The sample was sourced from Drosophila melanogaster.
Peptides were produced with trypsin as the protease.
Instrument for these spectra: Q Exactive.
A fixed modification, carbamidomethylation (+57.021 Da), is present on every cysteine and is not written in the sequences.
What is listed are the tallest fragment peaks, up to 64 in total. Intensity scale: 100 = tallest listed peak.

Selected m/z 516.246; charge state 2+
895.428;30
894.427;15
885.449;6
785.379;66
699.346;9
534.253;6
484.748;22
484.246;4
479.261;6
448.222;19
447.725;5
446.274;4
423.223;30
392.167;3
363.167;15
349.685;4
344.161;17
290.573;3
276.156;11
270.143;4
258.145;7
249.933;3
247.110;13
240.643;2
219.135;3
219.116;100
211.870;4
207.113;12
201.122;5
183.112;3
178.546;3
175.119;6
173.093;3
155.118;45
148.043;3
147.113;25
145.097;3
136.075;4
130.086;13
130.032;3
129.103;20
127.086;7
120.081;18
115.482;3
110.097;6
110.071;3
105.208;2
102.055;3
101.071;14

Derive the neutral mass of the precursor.
The m/z less the proton mass (1.00728), all multiplied by 2, is 1030.477 Da.

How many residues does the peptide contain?
8 amino acid residues.

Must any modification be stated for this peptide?
Yes. What should be reported: oxidation on M1.

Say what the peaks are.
{"147.113": "y1", "276.156": "y2", "423.223": "y3", "349.685": "y5^2+", "785.379": "y6", "247.110": "b2", "129.103": "y1-18", "130.086": "y1-17", "258.145": "y2-18", "534.253": "y4-17", "183.112": "b2-64", "270.143": "b3-64", "219.116": "a2", "484.246": "prec-64^2+", "363.167": "SFQ internal", "101.071": "imm. Q", "102.055": "imm. E", "120.081": "imm. F"}

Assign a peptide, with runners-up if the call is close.
M[Oxidation]VSFQFEK (prob. 0.99)

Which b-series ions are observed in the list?
b2.

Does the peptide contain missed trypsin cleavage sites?
None present.

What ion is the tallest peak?
m/z 219.116 is a2: the first 2 residues (MV), charge 1+, minus CO.

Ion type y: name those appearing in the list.
y1, y2, y3, y5 and y6.